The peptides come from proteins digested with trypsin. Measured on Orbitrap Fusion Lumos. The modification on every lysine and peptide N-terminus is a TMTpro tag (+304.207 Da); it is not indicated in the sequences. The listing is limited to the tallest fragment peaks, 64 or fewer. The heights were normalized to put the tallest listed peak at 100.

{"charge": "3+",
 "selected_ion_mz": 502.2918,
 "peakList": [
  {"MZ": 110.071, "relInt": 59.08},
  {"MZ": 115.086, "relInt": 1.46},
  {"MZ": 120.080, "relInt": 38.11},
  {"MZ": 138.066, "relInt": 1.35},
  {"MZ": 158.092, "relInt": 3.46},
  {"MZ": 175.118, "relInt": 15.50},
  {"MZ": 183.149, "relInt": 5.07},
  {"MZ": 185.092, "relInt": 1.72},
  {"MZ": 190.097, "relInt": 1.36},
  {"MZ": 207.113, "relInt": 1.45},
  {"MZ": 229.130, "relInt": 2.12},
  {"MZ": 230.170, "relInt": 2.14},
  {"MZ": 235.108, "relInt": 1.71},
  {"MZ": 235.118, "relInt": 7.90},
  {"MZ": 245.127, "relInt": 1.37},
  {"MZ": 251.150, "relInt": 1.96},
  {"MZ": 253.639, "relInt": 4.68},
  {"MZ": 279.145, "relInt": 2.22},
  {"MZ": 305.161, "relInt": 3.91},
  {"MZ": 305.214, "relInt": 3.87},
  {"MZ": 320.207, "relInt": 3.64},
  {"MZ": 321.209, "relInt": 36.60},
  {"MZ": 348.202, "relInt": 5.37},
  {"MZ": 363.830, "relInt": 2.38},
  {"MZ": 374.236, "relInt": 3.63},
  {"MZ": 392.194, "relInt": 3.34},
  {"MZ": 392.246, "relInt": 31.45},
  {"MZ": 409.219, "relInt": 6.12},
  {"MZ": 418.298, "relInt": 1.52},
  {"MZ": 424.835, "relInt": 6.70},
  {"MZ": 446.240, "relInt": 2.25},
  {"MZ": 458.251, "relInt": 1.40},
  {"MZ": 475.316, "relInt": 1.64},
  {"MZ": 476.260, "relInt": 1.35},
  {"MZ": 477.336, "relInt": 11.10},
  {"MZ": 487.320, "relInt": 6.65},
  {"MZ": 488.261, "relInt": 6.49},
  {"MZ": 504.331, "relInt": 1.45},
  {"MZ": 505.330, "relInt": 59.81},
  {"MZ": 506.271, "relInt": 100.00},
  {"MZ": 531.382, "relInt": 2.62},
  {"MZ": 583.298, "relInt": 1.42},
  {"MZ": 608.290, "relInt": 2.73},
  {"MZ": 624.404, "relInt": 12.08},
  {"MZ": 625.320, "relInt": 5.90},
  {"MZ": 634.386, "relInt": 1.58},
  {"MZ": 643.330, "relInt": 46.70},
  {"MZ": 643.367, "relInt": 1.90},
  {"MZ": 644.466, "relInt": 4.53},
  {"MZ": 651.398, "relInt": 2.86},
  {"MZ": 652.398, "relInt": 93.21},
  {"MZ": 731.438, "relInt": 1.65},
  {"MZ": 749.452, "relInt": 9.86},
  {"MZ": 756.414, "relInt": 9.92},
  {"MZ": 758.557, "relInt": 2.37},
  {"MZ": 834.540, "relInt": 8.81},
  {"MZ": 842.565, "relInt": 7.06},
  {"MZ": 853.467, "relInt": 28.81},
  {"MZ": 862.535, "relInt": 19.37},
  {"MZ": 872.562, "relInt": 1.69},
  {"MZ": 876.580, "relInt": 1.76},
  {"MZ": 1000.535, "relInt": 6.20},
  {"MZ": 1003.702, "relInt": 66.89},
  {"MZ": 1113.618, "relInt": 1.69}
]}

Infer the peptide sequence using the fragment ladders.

Converting the precursor at m/z 502.2918 (3+) to neutral mass gives 1503.854 Da.

y series, read from the C-terminus, beginning at water plus a proton (19.018):
y1 175.118: +156.100 = R
y3 409.219: +234.101 = a gap (could be A + Y, or F + S, or H + P, in either order)
y4 506.271: +97.052 = P
y5 643.330: +137.059 = H
y6 756.414: +113.084 = L/I
y7 853.467: +97.053 = P
y8 1000.535: +147.068 = F
y9 1113.618: +113.083 = L/I
Interval from the last y ion to the full peptide (MH+): 391.24 = S with the terminal +304.21

b series, read from the N-terminus, beginning at a proton (1.007):
b1 392.246: +391.239 = S with the terminal +304.21
b2 505.330: +113.084 = L/I
b3 652.398: +147.068 = F
b4 749.452: +97.054 = P
b5 862.535: +113.083 = L/I

That gives SLFPLHP[gap 234.101]R; these steps do not settle the rest. L is written for L/I.

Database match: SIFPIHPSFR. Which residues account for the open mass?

SF weighs 234.100, for the gap of 234.101.
The peptide's calculated mass is 1503.852 Da.

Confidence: 99%
Peak assignments:
y_4	506.27
b_3	652.40
b_2	505.33
imm. H	110.07
y_5	643.33
imm. F	120.08
b_1	392.25
y_7	853.47
b_5	862.54
y_1	175.12
a_3	624.40
a_2	477.34
y_6	756.41
b_4	749.45
a_5	834.54
internal HP	235.12
b_2-H2O	487.32
y_4-H2O	488.26
y_8	1000.54
y_3	409.22
y_5-H2O	625.32
internal PIH	348.20
y_4(2+)	253.64
y_2-NH3	305.16
cleaved tag	305.21
y_1-NH3	158.09
y_3-NH3	392.19
internal IH	251.15
internal PS	185.09
internal SF	235.11
y_9	1113.62
b_4-H2O	731.44
b_3-H2O	634.39
internal SF-CO	207.11
y_4-NH3(2+)	245.13